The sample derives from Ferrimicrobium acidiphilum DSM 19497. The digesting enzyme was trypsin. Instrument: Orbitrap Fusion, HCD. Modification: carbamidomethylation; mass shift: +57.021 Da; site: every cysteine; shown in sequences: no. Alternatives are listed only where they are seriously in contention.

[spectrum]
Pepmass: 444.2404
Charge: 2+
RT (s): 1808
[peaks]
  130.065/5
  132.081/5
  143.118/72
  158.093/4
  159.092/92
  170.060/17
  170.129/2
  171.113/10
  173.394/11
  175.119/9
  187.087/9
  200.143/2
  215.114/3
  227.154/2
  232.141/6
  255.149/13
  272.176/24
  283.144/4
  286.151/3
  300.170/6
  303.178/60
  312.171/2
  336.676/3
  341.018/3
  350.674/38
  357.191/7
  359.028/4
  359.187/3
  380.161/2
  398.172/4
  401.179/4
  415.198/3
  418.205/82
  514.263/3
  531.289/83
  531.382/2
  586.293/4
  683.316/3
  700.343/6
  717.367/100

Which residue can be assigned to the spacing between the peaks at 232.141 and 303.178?
Between the peaks lies a gap of 71.037, matching alanine (A), for which the residue mass is 71.037.

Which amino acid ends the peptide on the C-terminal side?
Arginine, written R.

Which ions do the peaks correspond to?
y1 (175.12), y2 (232.14), y3 (303.18), y4 (418.21), y5 (531.29), y6 (717.37), y6(2+) (359.19), b2 (171.11), b3 (357.19), y1-NH3 (158.09), y2-NH3 (215.11), y3-NH3 (286.15), y4-NH3 (401.18), y5-NH3 (514.26), y6-NH3 (700.34), y6-NH3(2+) (350.67), a2 (143.12), internal-IW-CO (272.18), internal-IW (300.17), internal-WLD (415.20), immonium W (159.09)

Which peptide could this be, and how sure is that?
GIWLDAGR
Estimated probability: 99%

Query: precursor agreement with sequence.
The error is +0.2 ppm relative to the theoretical m/z of 444.2403.